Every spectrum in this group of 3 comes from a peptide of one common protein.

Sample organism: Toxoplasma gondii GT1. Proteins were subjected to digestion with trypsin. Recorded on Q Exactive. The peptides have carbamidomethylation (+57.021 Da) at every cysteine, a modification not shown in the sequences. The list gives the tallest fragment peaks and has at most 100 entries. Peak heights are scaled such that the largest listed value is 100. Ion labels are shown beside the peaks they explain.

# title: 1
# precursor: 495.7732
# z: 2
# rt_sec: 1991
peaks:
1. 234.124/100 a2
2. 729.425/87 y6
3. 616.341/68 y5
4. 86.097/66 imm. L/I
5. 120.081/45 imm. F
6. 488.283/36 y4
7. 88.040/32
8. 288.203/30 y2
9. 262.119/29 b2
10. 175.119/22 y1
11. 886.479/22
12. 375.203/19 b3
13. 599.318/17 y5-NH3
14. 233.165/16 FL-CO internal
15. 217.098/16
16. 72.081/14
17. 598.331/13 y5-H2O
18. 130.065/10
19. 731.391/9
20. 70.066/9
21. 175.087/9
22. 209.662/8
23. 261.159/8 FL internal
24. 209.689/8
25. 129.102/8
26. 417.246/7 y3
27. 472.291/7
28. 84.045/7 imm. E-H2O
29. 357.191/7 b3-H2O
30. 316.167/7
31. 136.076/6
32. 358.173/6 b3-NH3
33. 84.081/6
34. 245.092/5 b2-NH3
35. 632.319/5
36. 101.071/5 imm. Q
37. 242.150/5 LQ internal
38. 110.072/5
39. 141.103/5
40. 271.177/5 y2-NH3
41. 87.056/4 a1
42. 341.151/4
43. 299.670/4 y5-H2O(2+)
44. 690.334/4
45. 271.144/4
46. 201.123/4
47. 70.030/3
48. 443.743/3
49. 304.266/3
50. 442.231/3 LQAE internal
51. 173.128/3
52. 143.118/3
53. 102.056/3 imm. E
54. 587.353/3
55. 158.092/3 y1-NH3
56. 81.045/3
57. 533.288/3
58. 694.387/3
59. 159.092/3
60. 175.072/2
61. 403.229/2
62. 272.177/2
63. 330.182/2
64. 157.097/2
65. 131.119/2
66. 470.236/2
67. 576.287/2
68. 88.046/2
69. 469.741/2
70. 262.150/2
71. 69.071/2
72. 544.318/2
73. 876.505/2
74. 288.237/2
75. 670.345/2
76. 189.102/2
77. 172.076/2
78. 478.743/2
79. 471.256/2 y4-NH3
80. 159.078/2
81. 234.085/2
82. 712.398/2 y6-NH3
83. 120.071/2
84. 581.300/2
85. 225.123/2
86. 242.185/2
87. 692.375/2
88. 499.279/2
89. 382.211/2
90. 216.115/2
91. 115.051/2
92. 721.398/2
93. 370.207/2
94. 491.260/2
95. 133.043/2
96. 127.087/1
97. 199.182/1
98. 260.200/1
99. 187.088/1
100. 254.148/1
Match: NFLQAEIR
Estimated confidence: 99%

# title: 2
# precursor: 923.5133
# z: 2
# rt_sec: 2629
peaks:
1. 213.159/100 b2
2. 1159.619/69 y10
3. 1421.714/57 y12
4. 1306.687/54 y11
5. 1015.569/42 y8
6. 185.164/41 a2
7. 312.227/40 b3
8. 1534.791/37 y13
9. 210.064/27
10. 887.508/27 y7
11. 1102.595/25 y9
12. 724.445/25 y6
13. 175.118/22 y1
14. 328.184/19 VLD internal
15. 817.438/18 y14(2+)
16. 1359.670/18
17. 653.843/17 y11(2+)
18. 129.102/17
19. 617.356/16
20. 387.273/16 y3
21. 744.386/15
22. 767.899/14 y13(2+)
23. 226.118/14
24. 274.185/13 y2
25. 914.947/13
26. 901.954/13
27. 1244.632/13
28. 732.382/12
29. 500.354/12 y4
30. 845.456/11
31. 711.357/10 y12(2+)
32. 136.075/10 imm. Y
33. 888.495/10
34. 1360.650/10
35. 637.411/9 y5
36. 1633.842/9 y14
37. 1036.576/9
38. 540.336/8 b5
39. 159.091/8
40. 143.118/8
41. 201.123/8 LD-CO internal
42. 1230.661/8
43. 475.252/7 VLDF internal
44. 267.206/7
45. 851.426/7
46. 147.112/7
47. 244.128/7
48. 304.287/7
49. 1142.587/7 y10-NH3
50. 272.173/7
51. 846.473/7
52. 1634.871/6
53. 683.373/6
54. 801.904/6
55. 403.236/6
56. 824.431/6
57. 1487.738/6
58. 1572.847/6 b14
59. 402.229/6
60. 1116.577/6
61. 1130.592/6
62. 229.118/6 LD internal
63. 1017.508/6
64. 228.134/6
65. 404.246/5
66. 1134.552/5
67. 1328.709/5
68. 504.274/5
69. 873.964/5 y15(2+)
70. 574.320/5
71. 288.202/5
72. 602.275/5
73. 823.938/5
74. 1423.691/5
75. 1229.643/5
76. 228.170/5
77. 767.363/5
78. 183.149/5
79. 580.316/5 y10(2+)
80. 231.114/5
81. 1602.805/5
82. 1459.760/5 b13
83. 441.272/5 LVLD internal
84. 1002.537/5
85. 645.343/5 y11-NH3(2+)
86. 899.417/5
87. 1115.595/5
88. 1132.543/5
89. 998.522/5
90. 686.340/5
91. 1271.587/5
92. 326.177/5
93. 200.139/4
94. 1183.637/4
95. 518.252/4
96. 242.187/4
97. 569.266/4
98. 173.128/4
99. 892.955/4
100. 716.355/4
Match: VLVLDFGSQYSHLIVR
Estimated confidence: 99%

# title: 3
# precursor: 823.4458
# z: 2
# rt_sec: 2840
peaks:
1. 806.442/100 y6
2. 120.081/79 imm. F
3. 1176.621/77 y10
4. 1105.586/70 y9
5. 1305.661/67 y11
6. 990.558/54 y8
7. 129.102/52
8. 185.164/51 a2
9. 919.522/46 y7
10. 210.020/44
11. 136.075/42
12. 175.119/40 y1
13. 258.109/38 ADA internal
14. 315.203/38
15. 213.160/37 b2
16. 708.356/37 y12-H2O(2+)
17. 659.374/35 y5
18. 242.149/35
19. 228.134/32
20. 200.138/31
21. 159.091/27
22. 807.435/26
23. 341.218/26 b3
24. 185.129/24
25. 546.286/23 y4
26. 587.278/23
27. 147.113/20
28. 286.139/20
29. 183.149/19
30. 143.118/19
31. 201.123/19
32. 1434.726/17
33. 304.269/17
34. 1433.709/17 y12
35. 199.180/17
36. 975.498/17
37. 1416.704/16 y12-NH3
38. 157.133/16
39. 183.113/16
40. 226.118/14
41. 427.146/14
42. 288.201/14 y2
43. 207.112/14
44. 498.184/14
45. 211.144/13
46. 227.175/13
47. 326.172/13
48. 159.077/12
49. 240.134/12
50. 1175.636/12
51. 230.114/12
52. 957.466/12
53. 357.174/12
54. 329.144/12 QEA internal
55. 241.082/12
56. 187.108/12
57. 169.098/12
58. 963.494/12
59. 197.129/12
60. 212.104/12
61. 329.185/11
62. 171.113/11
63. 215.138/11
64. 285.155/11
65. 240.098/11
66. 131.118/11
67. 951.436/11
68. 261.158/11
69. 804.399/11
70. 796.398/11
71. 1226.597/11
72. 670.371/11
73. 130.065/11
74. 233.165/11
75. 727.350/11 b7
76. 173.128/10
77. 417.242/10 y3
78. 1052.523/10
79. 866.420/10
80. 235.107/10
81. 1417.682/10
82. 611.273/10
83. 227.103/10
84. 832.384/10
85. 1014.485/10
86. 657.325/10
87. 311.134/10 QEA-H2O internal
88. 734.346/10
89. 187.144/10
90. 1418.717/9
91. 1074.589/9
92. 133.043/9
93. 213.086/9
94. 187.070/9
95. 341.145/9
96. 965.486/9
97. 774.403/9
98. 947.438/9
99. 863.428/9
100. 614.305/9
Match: VLQEADAIFIEEIR
Estimated confidence: 99%

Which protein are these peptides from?
GMP synthase [glutamine-hydrolyzing] (TGGT1_230450, S7WIM0).

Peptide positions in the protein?
VLVLDFGSQYSHLIVR (23-38), NFLQAEIR (252-259), VLQEADAIFIEEIR (466-479).

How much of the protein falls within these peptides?
Covered residues: 38/569 (7%).